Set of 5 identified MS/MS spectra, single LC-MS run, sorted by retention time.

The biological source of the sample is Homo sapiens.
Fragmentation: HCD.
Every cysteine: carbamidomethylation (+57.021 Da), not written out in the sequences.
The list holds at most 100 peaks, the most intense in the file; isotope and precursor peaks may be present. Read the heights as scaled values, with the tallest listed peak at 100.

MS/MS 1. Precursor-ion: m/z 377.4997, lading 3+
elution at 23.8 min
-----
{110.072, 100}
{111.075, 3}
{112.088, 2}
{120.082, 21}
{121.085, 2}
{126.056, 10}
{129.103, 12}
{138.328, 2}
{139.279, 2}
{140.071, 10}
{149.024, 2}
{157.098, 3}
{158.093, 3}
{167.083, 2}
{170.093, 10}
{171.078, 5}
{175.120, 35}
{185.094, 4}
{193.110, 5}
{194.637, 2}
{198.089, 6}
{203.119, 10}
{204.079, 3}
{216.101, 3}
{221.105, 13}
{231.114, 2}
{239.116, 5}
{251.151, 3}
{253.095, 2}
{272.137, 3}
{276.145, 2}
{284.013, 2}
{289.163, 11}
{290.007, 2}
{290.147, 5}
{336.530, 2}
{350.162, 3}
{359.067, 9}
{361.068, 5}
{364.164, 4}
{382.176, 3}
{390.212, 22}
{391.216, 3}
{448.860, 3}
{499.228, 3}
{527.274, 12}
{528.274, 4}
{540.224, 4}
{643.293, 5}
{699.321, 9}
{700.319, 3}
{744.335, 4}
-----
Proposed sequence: HM[Oxidation]FGDHTNR
Conf.: 98%
Other candidates: none
Monoisotopic mass: 1129.4723 Da
Neutral mass: 1129.477 Da
Fragment ions:
175.120: y1
289.163: y2
390.212: y3
527.274: y4
699.321: y6
350.162: y6^2
158.093: y1-NH3
272.137: y2-NH3
221.105: b2-CH4SO
540.224: b5-CH4SO
198.089: internal TN-H2O
216.101: internal TN
239.116: internal HT
253.095: internal DH
110.072: immonium H
112.088: immonium R-NH3
120.082: immonium F
111.075: immonium H 13C
121.085: immonium F 13C
391.216: y3 13C
528.274: y4 13C
700.319: y6 13C

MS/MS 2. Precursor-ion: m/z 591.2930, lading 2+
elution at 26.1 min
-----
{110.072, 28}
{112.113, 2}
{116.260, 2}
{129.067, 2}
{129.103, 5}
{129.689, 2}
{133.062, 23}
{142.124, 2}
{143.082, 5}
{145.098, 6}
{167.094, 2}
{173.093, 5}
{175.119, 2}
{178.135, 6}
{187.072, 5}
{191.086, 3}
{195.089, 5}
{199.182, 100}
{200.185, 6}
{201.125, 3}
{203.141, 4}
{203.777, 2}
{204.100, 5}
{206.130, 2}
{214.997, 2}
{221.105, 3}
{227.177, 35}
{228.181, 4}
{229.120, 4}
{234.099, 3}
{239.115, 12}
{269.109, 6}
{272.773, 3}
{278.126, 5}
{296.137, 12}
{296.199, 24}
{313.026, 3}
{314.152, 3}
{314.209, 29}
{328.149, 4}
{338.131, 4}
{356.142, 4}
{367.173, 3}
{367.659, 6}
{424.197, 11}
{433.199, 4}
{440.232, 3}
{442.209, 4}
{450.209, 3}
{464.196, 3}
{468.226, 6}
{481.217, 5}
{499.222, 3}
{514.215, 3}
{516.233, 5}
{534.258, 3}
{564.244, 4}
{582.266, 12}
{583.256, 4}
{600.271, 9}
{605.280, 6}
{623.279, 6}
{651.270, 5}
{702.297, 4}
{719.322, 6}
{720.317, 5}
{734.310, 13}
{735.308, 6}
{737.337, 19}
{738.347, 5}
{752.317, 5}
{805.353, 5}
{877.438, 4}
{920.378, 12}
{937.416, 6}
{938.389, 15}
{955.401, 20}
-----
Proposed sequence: LLSMHTGHTAN
Conf.: 99%
Other candidates: none
Monoisotopic mass: 1180.5659 Da
Neutral mass: 1180.571 Da
Fragment ions:
133.062: y1
204.100: y2
442.209: y4
499.222: y5
600.271: y6
737.337: y7
955.401: y9
227.177: b2
314.209: b3
877.438: b8
187.072: y2-NH3
424.197: y4-H2O
481.217: y5-H2O
582.266: y6-H2O
583.256: y6-NH3
719.322: y7-H2O
720.317: y7-NH3
937.416: y9-H2O
938.389: y9-NH3
296.199: b3-H2O
199.182: a2
145.098: internal TA-CO
167.094: internal GH-CO
173.093: internal TA
195.089: internal GH
201.125: internal LS
221.105: internal HT-H2O
239.115: internal HT
269.109: internal MH
278.126: internal HTG-H2O
296.137: internal HTG
338.131: internal SMH-H2O
356.142: internal SMH
367.173: internal GHTA
433.199: internal HTGH
110.072: immonium H
200.185: a2 13C
228.181: b2 13C

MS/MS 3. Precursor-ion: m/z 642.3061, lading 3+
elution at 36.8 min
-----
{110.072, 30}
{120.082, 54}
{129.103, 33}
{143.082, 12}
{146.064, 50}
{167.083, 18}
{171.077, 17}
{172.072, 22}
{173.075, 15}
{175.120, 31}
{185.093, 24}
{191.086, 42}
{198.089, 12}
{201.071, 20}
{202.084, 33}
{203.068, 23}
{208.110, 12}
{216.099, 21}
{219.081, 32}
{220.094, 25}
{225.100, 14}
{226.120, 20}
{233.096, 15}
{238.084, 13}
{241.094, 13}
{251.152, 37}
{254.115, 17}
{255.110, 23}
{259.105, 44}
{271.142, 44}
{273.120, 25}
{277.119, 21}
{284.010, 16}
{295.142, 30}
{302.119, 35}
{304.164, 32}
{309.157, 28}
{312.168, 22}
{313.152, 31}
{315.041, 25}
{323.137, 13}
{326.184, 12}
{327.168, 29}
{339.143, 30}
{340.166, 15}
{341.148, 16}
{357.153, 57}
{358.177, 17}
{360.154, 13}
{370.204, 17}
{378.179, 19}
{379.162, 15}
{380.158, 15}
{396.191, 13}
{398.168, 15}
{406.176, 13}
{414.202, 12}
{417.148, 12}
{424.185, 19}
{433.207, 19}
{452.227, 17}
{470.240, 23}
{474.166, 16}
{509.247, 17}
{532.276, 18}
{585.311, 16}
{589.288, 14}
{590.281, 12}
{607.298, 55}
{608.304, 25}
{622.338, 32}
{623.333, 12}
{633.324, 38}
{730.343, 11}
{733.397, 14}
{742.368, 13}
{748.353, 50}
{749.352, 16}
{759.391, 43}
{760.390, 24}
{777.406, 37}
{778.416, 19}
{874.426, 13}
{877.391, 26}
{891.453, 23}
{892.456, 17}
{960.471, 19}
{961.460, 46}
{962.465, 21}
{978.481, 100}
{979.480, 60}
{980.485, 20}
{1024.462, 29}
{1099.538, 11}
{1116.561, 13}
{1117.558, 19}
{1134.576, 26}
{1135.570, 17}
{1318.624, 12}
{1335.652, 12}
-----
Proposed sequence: MSTNGVSNGVSNGLHLHSN
Conf.: 99%
Other candidates: none
Monoisotopic mass: 1923.8857 Da
Neutral mass: 1923.896 Da
Fragment ions:
220.094: y2
357.153: y3
470.240: y4
607.298: y5
777.406: y7
891.453: y8
978.481: y9
1134.576: y11
1335.652: y13
219.081: b2
1318.624: b14
202.084: y2-H2O
203.068: y2-NH3
339.143: y3-H2O
452.227: y4-H2O
589.288: y5-H2O
590.281: y5-NH3
759.391: y7-H2O
874.426: y8-NH3
960.471: y9-H2O
961.460: y9-NH3
1116.561: y11-H2O
1117.558: y11-NH3
201.071: b2-H2O
302.119: b3-H2O
417.148: b4-NH3
474.166: b5-NH3
191.086: a2
241.094: internal SNG-H2O
255.110: internal TNG-H2O
259.105: internal SNG
271.142: internal NGV
273.120: internal TNG
358.177: internal NGVS
360.154: internal STNG
110.072: immonium H
608.304: y5 13C
760.390: y7-H2O 13C
778.416: y7 13C
892.456: y8 13C
962.465: y9-NH3 13C
979.480: y9 13C
980.485: y9 13C2
1135.570: y11 13C

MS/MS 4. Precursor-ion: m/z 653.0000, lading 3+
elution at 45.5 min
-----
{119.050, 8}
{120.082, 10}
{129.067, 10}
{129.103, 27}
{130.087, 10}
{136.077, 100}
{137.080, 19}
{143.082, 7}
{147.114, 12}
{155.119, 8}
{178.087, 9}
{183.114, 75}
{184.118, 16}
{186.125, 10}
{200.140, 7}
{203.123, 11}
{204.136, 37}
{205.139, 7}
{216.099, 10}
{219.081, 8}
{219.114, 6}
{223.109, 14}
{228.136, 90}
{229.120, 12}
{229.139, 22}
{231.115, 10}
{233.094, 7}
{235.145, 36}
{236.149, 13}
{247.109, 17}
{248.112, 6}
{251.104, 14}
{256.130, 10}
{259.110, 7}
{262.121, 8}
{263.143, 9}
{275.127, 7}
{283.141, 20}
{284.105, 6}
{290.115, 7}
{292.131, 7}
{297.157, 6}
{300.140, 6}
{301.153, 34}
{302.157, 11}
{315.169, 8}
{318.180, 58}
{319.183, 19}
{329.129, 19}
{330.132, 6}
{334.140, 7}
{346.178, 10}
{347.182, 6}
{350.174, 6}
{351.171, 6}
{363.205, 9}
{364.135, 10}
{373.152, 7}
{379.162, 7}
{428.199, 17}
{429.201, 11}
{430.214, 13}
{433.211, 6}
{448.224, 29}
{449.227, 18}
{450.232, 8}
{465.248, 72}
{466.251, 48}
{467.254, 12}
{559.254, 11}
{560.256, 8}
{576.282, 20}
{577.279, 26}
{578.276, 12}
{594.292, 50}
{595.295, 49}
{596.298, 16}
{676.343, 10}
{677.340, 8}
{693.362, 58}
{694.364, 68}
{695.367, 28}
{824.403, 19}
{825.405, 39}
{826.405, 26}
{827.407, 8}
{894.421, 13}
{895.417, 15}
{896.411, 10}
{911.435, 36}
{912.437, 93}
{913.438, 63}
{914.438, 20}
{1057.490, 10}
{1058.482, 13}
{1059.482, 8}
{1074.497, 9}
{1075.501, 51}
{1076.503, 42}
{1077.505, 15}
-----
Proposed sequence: [Acetyl]-EKEVKGAVYSMVEFNGK
Conf.: 95%
Other candidates: none
Monoisotopic mass: 1955.9663 Da
Neutral mass: 1955.978 Da
Fragment ions:
147.114: y1
204.136: y2
318.180: y3
465.248: y4
594.292: y5
693.362: y6
824.403: y7
911.435: y8
1074.497: y9
129.103: y1-H2O
130.087: y1-NH3
186.125: y2-H2O
301.153: y3-NH3
448.224: y4-NH3
576.282: y5-H2O
228.136: internal GAV
350.174: internal VYS
120.082: immonium F
136.077: immonium Y
137.080: immonium Y 13C
205.139: y2 13C
229.139: internal GAV 13C
302.157: y3-NH3 13C
319.183: y3 13C
449.227: y4-NH3 13C
450.232: y4-NH3 13C2

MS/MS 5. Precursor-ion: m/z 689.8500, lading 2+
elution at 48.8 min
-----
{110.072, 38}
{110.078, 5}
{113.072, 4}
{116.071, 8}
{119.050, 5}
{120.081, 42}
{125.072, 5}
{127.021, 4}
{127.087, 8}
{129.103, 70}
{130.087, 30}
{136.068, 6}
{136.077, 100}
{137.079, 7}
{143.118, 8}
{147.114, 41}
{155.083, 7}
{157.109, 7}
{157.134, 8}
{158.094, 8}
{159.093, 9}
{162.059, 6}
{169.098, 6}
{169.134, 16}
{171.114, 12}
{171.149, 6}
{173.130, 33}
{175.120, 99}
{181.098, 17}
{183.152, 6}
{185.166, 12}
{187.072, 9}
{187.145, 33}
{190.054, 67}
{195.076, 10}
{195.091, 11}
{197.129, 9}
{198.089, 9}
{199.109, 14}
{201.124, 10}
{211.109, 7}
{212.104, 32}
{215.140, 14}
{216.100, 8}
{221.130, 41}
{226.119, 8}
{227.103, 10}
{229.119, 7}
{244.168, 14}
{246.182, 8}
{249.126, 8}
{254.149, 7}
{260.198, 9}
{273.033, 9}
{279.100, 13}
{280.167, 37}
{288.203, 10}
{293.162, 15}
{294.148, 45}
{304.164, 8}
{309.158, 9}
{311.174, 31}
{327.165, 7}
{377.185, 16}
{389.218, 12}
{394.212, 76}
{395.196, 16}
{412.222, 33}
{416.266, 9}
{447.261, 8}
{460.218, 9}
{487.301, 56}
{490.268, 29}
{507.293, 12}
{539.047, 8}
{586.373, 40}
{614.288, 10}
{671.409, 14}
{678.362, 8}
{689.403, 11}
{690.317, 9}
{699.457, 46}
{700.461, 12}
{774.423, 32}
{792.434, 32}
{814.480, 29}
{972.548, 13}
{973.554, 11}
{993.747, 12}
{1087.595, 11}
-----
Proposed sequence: AGYDSADLVAQLR
Conf.: 90%
Other candidates: none
Monoisotopic mass: 1377.6888 Da
Neutral mass: 1377.685 Da
Fragment ions:
175.120: y1
288.203: y2
416.266: y3
487.301: y4
586.373: y5
699.457: y6
814.480: y7
972.548: y9
1087.595: y10
157.109: y1-H2O
158.094: y1-NH3
136.077: immonium Y
137.079: immonium Y 13C
700.461: y6 13C
973.554: y9 13C